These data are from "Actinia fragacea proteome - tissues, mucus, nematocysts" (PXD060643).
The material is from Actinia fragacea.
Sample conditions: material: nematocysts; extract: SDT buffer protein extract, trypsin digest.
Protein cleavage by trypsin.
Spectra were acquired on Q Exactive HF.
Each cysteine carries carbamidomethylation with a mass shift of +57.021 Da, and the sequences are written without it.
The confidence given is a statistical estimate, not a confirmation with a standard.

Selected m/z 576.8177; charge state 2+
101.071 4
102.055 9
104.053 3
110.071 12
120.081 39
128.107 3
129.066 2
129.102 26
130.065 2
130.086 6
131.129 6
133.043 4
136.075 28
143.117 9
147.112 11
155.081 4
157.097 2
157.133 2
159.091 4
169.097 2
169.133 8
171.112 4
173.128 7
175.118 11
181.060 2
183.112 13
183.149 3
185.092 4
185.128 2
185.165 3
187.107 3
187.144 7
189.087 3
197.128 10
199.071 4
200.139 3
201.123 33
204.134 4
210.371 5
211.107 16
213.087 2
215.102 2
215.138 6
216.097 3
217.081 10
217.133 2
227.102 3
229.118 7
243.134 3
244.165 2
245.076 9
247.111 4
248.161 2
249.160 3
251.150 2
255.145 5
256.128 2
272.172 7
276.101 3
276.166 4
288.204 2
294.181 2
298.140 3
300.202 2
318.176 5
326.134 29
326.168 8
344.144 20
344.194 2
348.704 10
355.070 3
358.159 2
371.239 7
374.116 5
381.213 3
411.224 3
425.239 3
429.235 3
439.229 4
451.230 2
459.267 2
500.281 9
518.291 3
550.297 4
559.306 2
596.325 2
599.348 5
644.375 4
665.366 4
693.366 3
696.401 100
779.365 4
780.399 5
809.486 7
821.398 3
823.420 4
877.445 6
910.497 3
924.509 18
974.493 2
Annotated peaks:
ion	m/z
y1 +R	175.118
y2 +P	272.172
y3 +V	371.239
y4 +E	500.281
y5 +V	599.348
y6 +P	696.401
y6^2	348.704
y7 +I	809.486
y8 +D	924.509
b2 +EV	229.118
b3 +D	344.144
y2-NH3	255.145
b2-H2O	211.107
b3-H2O	326.134
a1	102.055
a2	201.123
internal PV-CO	169.133
internal VD-CO	187.107
internal PV	197.128
internal VD	215.102
internal DIP	326.168
internal VDIP	425.239
Leading candidate: EVDIPVEVPR
Estimated confidence: 0.99
Modified residues: none
Chemical formula: C51H85N13O17
Theoretical neutral mass: 1151.6186 Da
Mass error: +1.9 ppm
Matched intensity: 46%
Backbone bonds with an ion: 8 of 9
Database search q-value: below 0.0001
Precursor neutral mass: 1151.621 Da
Order taken from the database: E1-V2